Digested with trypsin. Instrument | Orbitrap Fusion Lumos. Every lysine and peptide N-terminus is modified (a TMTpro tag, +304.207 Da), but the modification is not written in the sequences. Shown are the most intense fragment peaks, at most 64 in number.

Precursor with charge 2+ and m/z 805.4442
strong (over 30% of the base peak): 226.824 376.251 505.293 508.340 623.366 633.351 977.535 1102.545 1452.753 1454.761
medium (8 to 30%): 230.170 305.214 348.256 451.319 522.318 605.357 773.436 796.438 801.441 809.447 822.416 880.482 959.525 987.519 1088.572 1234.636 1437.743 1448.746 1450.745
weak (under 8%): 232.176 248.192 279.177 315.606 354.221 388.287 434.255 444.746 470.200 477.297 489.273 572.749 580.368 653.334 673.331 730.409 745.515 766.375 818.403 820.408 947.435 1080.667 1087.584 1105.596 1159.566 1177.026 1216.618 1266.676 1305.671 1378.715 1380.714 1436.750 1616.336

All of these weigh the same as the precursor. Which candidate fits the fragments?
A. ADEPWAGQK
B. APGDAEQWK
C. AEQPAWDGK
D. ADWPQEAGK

(C)

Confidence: 99%
Fragment assignments: 633.351 [b3]; 977.535 [y6]; 508.340 [y2]; 505.293 [b2]; 1102.545 [b7]; 376.251 [b1]; 623.366 [y3]; 801.441 [b5]; 809.447 [y4]; 451.319 [y1]; 605.357 [a3]; 305.214 [whole tag]; 959.525 [y6-H2O]; 880.482 [y5]; 987.519 [b6]; 1088.572 [y7-NH3]; 1234.636 [y8]; 348.256 [a1]; 796.438 [p-H2O++]; 730.409 [b4]; 477.297 [a2]; 470.200 [PAWD internal]; 1105.596 [y7]; 1087.584 [y7-H2O]; 1159.566 [b8]; 1216.618 [y8-H2O]; 489.273 [y6++]